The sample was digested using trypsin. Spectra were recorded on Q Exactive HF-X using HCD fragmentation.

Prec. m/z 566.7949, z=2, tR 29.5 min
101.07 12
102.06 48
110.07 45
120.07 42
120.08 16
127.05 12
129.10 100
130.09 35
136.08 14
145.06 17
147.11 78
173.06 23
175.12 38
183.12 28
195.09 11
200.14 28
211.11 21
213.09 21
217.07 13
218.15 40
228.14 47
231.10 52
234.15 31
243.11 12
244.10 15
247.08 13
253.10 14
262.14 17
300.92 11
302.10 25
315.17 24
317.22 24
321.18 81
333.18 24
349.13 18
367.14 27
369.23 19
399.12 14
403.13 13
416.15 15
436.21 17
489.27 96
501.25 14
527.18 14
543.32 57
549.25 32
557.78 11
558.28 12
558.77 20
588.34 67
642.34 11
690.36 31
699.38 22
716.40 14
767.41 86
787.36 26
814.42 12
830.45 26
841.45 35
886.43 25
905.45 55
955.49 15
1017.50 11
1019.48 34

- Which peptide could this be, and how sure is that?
  INSQM(+15.99)PLADK 99%

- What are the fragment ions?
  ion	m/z
imm(Q)	101.07
y1-H2O	129.10
y1-NH3	130.09
y1	147.11
a2	200.14
b2-NH3	211.11
b2	228.14
y2	262.14
b3	315.17
y3	333.18
y9-H2O^2+	501.25
y5	543.32
precursor-NH3^2+	558.28
y6	690.36
y8-CH4SO	841.45
y8	905.45
y9-CH4SO	955.49